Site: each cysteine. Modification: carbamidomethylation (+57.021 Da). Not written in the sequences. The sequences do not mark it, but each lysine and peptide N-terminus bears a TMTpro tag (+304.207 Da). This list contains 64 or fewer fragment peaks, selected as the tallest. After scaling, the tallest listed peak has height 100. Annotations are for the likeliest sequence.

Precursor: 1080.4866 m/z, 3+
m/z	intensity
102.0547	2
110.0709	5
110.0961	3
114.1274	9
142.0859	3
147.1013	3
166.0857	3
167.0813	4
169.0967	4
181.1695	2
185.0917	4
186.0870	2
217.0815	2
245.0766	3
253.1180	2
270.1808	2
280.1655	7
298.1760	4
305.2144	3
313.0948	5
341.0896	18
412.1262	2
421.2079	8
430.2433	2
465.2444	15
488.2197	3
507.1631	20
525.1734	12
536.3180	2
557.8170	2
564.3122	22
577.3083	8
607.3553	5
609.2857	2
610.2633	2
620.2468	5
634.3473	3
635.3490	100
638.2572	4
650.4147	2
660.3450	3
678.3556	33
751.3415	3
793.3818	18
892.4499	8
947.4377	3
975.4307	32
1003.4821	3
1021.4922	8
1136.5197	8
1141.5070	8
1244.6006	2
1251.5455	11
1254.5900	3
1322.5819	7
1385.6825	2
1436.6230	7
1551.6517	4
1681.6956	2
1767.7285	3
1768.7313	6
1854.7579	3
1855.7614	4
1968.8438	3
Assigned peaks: {"166.0857": "y1+", "253.1180": "y2+", "421.2079": "y4+", "577.3083": "y5+", "678.3556": "y6+", "793.3818": "y7+", "892.4499": "y8+", "1021.4922": "y9+", "1136.5197": "y10+", "1251.5455": "y11+", "1322.5819": "y12+", "1436.6230": "y13+", "1551.6517": "y14+", "1767.7285": "y16+", "1854.7579": "y17+", "465.2444": "b1+", "564.3122": "b2+", "635.3490": "b3+", "975.4307": "b5+", "1385.6825": "b9+", "660.3450": "y6-H2O+", "1003.4821": "y9-H2O+", "1141.5070": "b7-H2O+", "1254.5900": "b8-H2O+", "536.3180": "a2+", "607.3553": "a3+", "947.4377": "a5+", "167.0813": "int. PS-H2O", "169.0967": "int. AP", "185.0917": "int. PS", "186.0870": "int. NA", "217.0815": "int. SE", "245.0766": "int. ED", "280.1655": "int. PSL-H2O", "298.1760": "int. PSL", "313.0948": "int. PY[Phospho]-CO", "341.0896": "int. PY[Phospho]", "412.1262": "int. APY[Phospho]", "525.1734": "int. PY[Phospho]PS", "638.2572": "int. PY[Phospho]PSL", "751.3415": "int. PY[Phospho]PSLL", "102.0547": "Imm-E", "305.2144": "cleaved tag", "1768.7313": "y16+ isotope", "1855.7614": "y17+ isotope"}
Proposed sequence: CVAPY[Phospho]PSLLSSEDNADDEVDTRPASF
Assignment confidence: very high, 99%
Modified residues: phosphorylation on Y5
Formula: C129[13C]7H209N32[15N]2O53PS
Explained intensity: 85%
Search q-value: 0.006
Organism: Homo sapiens
Neutral mass: 3238.438 Da
Cleavage: one end was not made by the enzyme
Residues whose order the peaks leave open: P4-Y5, P6-L9, S11-E12, P23-A24

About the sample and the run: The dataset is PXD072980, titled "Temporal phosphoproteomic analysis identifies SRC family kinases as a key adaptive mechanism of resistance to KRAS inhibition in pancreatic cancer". The sample was obtained from Homo sapiens. Recorded for this sample: strain: Panc 04.03; material: pancreatic cancer cells. Enzyme: trypsin. Fragmentation: HCD; instrument: Orbitrap Exploris 480.